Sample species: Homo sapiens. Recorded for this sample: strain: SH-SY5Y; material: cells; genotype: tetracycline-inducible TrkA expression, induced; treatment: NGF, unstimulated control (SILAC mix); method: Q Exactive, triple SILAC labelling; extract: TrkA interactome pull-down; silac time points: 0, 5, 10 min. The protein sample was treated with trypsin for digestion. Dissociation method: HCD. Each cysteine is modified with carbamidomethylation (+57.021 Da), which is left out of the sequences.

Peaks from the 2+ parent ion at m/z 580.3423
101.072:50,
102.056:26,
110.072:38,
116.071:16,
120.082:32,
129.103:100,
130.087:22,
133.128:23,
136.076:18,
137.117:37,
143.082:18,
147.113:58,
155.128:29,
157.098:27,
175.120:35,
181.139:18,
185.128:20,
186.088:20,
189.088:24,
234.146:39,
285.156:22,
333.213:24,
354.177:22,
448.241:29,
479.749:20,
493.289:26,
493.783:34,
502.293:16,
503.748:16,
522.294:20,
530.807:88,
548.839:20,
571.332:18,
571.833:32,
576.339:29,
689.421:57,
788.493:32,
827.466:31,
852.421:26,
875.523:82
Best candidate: VGQSVLKDVSK
How sure: 99%
Close rivals: n/a
Elemental formula: C50H90N14O17; Theoretical neutral mass: 1158.6608 Da; Share of listed intensity explained: 68%; Bonds covered: 10 of 10; Protein: Lysine-specific demethylase 3B (KDM3B, Q7LBC6); Protein positions: 877-887; Organism: Homo sapiens; Observed mass: 1158.670 Da; Residues whose order the peaks leave open: none
Fragment matches:
Q immonium 101.072
a_2 129.103
y_1-17 130.087
y_1 147.113
b_2 157.098
internal-GQ 186.088
y_2 234.146
b_3 285.156
y_3 333.213
b_4-18 354.177
y_4 448.241
y_9-18^2+ 493.289
y_9-17^2+ 493.783
y_9^2+ 502.293
y_10-17^2+ 522.294
y_10^2+ 530.807
parent-18^2+ 571.332
parent-17^2+ 571.833
y_5 576.339
y_6 689.421
y_7 788.493
b_8 827.466
y_8 875.523